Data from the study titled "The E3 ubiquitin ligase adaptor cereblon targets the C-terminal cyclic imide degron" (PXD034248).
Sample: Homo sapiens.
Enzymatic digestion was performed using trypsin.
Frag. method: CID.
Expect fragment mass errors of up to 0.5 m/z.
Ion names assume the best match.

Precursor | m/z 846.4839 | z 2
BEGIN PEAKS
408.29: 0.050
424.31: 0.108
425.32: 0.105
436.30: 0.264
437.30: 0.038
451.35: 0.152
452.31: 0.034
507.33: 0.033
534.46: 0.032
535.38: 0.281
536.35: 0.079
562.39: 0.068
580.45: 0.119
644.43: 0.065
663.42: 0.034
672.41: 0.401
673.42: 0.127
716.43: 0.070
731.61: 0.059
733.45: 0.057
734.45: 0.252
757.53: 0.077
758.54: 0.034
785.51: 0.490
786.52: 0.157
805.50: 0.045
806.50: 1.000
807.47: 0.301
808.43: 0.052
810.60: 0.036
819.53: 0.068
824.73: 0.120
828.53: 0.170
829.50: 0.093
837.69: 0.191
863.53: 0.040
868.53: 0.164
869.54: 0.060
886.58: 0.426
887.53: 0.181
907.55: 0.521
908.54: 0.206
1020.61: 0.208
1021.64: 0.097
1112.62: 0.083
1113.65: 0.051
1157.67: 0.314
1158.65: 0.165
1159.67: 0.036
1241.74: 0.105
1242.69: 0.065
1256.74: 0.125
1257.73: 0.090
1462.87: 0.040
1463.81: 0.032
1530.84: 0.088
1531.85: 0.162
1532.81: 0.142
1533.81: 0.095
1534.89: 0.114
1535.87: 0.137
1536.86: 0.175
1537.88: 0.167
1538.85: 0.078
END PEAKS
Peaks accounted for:
y1 +K[TMTpro]	451.35
y2 +E	580.45
y4 +PE	806.50
y5 +T	907.55
y6 +L	1020.61
y7 +H	1157.67
y8 +V	1256.74
b1 +[TMTpro]-M	436.30
b2 +V	535.38
b3 +H	672.41
b4 +L	785.51
b5 +T	886.58
b7 +PE	1112.62
b8 +E	1241.74
y2-H2O	562.39
b5-H2O	868.53
a1	408.29
a2	507.33
a3	644.43
a4	757.53
precursor-H2O++	837.69
b1 iso1	437.30
y1 iso1	452.31
b2 iso1	536.35
b3 iso1	673.42
b4 iso1	786.52
y4 iso1	807.47
b5 iso1	887.53
y5 iso1	908.54
y6 iso1	1021.64
b7 iso1	1113.65
y7 iso1	1158.65
b8 iso1	1242.69
y8 iso1	1257.73
Assignment: [TMTpro]-MVHLTPEEK[TMTpro]
Confidence: 99%
Calculated monoisotopic mass: 1690.9573 Da; Intensity explained: 71%; Bonds covered: 7 of 8; Neutral mass: 1690.953 Da